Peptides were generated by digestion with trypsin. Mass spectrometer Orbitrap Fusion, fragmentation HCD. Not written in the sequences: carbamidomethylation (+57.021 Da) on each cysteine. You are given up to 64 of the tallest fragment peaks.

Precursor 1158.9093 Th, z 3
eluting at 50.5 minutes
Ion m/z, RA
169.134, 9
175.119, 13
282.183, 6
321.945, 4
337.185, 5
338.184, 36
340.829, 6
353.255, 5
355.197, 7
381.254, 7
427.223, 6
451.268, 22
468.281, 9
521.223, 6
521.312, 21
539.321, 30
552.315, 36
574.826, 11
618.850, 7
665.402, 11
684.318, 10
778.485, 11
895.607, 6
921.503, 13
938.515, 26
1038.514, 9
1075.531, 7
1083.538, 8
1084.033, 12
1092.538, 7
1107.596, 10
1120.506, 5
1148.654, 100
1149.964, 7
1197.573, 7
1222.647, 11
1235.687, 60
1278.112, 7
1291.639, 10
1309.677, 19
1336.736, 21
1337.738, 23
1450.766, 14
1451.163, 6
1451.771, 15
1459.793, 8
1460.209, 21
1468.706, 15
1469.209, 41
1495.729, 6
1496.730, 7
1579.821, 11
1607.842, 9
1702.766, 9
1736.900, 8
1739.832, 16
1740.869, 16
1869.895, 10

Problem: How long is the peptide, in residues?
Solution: 32 residues.

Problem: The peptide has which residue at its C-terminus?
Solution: R = arginine.

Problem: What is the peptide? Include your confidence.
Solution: LAPVSAPN[Deamidated]GLSVDSPSLECENTSPICLLTLYR
Confidence in the match: 0.95

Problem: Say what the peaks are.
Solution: 1148.65 y9; 1235.69 y10; 1469.21 y26^2 13C; 552.32 y4; 338.18 y2; 539.32 b6; 938.52 y7; 1337.74 y11 13C; 451.27 y3; 1336.74 y11; 1460.21 y26-NH3^2; 521.31 b6-H2O; 1309.68 b14; 1739.83 y14; 1451.77 y12 13C; 1468.71 y26^2; 1450.77 y12; 921.50 b10; 175.12 y1; 1084.03 y18^2 13C; 1579.82 y13; 778.49 y6; 665.40 y5; 574.83 y9^2; 1222.65 b13; 1107.60 b12; 1291.64 b14-H2O; 468.28 b5; 1083.54 y18^2; 381.25 b4; 355.20 APVS internal; 427.22 PSLE internal; 1495.73 y27-NH3^2; 282.18 b3; 353.26 a4

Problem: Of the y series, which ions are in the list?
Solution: y1, y2, y3, y4, y5, y6, y7, y9, y10, y11, y12, y13, y14, y18 and y26.

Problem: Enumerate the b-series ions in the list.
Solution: b3, b4, b5, b6, b10, b12, b13 and b14.

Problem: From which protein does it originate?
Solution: Uncharacterized protein (FEAC_28420, A0A0D8FT56), residues 339 to 370.